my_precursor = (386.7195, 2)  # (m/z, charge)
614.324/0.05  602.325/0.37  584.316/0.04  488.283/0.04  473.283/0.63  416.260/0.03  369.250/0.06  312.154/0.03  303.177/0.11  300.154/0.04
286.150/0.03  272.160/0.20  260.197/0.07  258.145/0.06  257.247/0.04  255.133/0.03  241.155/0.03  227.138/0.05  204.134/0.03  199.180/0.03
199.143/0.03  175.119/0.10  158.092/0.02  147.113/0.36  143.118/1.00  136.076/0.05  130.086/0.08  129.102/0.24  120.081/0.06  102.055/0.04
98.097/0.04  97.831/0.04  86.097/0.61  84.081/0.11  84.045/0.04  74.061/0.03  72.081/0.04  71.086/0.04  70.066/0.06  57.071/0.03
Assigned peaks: 175.12 = y1 +R, 303.18 = y3 +GA, 416.26 = y4 +I, 473.28 = y5 +G, 602.33 = y6 +E, 300.15 = b2 +[Carbamidomethyl]-LE, 158.09 = y1-NH3, 286.15 = y3-NH3, 584.32 = y6-H2O, 143.12 = a1, 272.16 = a2, 84.05 = imm E-H2O, 86.10 = imm L/I, 102.06 = imm E
Proposed peptides: {"[Carbamidomethyl]-LEGIGAR": "good, 85%"}
Modifications: carbamidomethylation on the N-terminus
Theoretical neutral mass: 771.4239 Da
Share of listed intensity explained: 65%
Measured neutral mass: 771.424 Da
Stretches of unproven order: G5-A6

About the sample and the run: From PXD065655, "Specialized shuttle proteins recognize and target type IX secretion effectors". The origin of the sample is Flavobacterium johnsoniae. Sample conditions: strain: CJ1827 (streptomycin-resistant derivative of ATCC 17061); material: cell lysate; medium: Casitone Yeast Extract (CYE); extract: anti-GFP co-immunoprecipitation after DSSO cross-linking. The proteins had been digested by trypsin. The peptides were measured on Q Exactive Plus. Peaks come from MaxQuant's processed lists, in which most multiply charged fragments are given as 1+.